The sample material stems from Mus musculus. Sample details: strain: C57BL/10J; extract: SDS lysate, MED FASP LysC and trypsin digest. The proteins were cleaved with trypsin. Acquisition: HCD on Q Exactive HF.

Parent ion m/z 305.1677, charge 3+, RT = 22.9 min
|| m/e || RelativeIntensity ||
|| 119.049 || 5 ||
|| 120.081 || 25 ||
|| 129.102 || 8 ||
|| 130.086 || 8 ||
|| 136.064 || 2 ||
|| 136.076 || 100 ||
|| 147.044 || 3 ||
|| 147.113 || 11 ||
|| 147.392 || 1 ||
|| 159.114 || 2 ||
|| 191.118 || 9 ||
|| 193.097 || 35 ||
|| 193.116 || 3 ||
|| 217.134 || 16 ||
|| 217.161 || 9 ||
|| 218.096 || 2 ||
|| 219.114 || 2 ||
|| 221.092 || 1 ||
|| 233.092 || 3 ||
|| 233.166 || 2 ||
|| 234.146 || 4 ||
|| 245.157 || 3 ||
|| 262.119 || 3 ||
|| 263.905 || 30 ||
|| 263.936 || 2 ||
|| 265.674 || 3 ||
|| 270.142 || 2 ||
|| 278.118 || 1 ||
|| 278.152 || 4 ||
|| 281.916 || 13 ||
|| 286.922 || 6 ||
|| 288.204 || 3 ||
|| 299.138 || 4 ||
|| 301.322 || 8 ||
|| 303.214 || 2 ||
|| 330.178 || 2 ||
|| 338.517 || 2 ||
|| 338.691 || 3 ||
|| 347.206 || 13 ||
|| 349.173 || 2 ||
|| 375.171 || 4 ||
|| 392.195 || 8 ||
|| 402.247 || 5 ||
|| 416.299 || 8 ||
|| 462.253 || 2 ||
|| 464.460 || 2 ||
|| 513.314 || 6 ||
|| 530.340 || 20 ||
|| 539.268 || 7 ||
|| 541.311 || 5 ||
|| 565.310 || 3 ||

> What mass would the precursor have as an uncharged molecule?
912.481 Da, where the mass equals 3 times (m/z − 1.00728).

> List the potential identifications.
* GYYNLRK	99%

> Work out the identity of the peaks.
147.113 y1, 303.214 y2, 416.299 y3, 530.340 y4, 265.674 y4(2+), 347.206 y5(2+), 221.092 b2, 129.102 y1-H2O, 130.086 y1-NH3, 513.314 y4-NH3, 338.691 y5-NH3(2+), 193.097 a2, 136.076 imm Y

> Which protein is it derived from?
Diacylglycerol kinase epsilon (Dgke, Q9R1C6), residues 355 to 361; it is shared, with other genes numbering 1.